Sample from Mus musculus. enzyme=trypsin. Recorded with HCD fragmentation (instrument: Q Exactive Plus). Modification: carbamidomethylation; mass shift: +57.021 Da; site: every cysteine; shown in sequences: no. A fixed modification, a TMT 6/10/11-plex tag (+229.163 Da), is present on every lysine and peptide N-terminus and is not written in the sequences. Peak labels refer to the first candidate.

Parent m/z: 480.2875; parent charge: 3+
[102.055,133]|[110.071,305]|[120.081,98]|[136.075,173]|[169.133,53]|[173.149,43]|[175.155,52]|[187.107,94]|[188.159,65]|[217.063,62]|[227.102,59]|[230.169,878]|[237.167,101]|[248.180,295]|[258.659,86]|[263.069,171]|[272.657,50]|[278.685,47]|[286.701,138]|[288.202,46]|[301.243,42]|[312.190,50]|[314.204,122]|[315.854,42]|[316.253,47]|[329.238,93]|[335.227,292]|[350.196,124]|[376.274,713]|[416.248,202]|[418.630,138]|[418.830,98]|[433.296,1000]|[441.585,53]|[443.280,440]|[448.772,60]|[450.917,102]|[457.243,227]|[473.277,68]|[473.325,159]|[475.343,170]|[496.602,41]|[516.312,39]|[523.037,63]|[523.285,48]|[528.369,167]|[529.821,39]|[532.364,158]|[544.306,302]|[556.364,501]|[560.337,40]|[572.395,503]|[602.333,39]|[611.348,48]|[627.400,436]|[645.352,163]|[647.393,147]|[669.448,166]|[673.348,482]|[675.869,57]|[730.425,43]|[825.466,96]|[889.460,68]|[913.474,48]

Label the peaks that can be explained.
102.055 [imm E], 230.169 [intact tag], 286.701 [y3 2+], 335.227 [y4 2+], 376.274 [y1], 416.248 [b1], 475.343 [y2], 516.312 [a2], 544.306 [b2], 572.395 [y3], 645.352 [a3], 669.448 [y4], 673.348 [b3]

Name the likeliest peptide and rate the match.
WQEPPPVK
Chance of being right: 0.99
Competing matches: none found

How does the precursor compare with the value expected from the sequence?
Calculation gives m/z 480.2868, hence an error of +1.5 ppm.

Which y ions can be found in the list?
y1, y2, y3 and y4.

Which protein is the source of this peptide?
U4/U6 small nuclear ribonucleoprotein Prp31 (Prpf31, Q8CCF0), residues 331 to 338.

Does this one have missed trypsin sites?
No site was missed.